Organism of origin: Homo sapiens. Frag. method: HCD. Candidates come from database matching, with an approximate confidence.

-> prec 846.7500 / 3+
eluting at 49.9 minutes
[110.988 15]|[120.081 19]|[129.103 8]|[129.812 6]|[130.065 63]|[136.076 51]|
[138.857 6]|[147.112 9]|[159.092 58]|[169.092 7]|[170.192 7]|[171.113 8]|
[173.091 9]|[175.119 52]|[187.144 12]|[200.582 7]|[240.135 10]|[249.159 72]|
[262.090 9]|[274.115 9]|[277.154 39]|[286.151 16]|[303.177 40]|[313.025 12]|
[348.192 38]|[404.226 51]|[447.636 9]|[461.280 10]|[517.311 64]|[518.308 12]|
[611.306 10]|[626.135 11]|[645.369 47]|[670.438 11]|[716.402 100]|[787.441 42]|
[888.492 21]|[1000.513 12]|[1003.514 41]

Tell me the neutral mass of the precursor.
Computed: 2537.228 Da. Method: (m/z − 1.00728) × 3.

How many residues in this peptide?
Residue count: 23.

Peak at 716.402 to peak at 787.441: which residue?
A gap of 71.039 fits alanine (A), residue mass 71.037.

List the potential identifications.
YIALNEDLSSWTAADTAAQITQR
Estimated probability: 0.99
Other candidates: none found

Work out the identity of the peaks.
136.076 is Imm-Y; 159.092 is Imm-W; 173.091 is int. TA; 175.119 is y1; 249.159 is a2; 277.154 is b2; 286.151 is y2-NH3; 303.177 is y2; 348.192 is b3; 404.226 is y3; 461.280 is b4; 517.311 is y4; 645.369 is y5; 716.402 is y6; 787.441 is y7; 888.492 is y8; 1003.514 is y9

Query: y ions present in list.
y1, y2, y3, y4, y5, y6, y7, y8 and y9.

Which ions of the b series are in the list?
b2, b3 and b4.

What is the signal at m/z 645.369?
Assignment for m/z 645.369: y5, i.e. the last 5 residues (QITQR), charge 1+.

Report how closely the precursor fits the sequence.
We calculate m/z 846.7539, so the error is -4.6 ppm.